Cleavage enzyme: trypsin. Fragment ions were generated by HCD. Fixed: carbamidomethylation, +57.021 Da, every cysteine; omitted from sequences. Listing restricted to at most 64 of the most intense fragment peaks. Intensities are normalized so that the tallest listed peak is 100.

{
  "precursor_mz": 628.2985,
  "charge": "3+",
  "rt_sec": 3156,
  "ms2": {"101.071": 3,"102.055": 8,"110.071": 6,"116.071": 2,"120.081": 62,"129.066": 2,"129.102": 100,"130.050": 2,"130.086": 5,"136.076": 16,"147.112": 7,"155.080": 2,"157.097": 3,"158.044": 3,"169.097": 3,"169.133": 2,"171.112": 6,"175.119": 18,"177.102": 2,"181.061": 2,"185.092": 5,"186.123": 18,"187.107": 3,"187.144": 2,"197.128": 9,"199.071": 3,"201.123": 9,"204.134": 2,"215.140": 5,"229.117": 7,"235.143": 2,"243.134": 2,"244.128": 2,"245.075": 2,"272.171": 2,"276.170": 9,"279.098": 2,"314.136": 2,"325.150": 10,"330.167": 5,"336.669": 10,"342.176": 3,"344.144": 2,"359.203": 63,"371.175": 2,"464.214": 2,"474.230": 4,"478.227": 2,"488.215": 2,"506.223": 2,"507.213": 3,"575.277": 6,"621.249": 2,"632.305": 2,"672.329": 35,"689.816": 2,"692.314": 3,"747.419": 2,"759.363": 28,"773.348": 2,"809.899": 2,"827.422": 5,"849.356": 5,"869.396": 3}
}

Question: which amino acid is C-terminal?
It is arginine (R).

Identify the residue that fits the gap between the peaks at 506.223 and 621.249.
The interval measures 115.026 and matches aspartate (D), residue mass 115.027.

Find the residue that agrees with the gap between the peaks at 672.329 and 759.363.
Measured gap 87.034 versus residue mass 87.032: a match to serine (S).

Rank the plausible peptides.
(ac)-DGKYDLDFKSPTDPSR - 0.99

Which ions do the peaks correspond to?
175.12: y1; 359.20: y3; 474.23: y4; 575.28: y5; 672.33: y6; 336.67: y6++; 759.36: y7; 158.04: b1; 506.22: b4; 621.25: b5; 849.36: b7; 342.18: y3-NH3; 371.18: y7-H2O++; 325.15: b3-H2O; 488.22: b4-H2O; 130.05: a1; 478.23: a4; 157.10: SP-CO internal; 185.09: SP internal; 186.12: GK internal; 201.12: DL-CO internal; 229.12: DL internal; 276.17: FK internal; 279.10: YD internal; 314.14: PTD internal; 344.14: DLD internal; 464.21: GKYD internal; 120.08: imm F; 136.08: imm Y

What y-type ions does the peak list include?
y1, y3, y4, y5, y6 and y7.

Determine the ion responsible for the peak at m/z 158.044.
m/z 158.044 corresponds to b1, i.e. the first residue (D), charge 1+.